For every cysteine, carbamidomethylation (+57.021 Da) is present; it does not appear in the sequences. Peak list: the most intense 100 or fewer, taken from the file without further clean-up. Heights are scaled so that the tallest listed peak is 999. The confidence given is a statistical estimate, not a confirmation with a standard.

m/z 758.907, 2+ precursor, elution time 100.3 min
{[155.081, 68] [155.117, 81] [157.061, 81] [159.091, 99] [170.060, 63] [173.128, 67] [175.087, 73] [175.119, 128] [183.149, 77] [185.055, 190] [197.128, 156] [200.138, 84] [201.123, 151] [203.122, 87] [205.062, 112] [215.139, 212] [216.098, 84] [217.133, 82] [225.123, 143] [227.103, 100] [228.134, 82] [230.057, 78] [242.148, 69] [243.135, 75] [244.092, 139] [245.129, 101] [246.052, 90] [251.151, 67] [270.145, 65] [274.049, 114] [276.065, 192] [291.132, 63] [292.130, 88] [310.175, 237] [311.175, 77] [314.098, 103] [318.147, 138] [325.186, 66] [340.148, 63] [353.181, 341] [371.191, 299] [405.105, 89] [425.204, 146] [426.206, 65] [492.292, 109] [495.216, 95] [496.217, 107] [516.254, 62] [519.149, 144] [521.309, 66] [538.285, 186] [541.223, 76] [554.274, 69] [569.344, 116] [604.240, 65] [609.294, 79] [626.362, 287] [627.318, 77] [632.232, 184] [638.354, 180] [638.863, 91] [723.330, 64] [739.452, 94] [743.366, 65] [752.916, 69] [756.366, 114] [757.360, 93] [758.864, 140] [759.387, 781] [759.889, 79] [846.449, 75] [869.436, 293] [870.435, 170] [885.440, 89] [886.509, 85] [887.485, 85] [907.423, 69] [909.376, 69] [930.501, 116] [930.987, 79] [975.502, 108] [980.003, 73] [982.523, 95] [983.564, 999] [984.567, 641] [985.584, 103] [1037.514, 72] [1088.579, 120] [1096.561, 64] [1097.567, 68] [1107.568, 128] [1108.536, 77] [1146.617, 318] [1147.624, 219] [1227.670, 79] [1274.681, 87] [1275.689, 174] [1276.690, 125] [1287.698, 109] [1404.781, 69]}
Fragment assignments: 175.119 [y1 +R], 569.344 [y5], 626.362 [y6 +G], 739.452 [y7 +L], 886.509 [y8 +F], 983.564 [y9 +P], 492.292 [y9++], 1146.617 [y10 +Y], 1274.681 [y11 +Q], 243.135 [b2 +EI], 371.191 [b3 +Q], 225.123 [b2-H2O], 353.181 [b3-H2O], 516.254 [b4-H2O], 215.139 [a2], 984.567 [y9 M+1], 1147.624 [y10 M+1]
Proposed sequence: EIQYPFLGPVPTR (99%)
Elemental formula: C72H109N17O19 | Theoretical neutral mass: 1515.8086 Da | Share of listed intensity explained: 32% | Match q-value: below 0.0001 | From protein: N-alpha-acetyltransferase 25, NatB auxiliary subunit (Naa25, G3H283) | Position in protein: 748-760 | Taxon: Cricetulus griseus | Order taken from the database: E1-I2, P9-T12

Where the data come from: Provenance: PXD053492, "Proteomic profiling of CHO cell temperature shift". The biological source of the sample is Cricetulus griseus. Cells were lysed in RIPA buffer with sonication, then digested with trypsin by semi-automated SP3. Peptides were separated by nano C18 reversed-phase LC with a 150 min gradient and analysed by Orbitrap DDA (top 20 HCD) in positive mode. The digestion used trypsin. Instrument: Orbitrap Eclipse (fragmentation by HCD).